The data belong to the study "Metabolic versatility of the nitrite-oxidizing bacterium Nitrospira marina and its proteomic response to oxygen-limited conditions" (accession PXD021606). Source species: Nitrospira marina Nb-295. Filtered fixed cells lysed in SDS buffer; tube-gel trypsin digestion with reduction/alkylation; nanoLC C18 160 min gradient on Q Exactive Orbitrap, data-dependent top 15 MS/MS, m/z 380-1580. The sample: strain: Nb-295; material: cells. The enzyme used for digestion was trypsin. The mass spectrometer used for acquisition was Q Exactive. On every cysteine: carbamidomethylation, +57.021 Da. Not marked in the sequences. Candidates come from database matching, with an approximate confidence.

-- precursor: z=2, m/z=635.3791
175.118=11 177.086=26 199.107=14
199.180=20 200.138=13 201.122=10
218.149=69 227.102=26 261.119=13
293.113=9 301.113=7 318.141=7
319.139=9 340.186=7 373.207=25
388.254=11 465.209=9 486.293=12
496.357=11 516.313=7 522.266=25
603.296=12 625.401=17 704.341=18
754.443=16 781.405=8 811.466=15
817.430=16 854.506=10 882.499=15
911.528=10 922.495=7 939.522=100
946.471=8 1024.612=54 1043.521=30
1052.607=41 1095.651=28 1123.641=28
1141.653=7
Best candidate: unidentified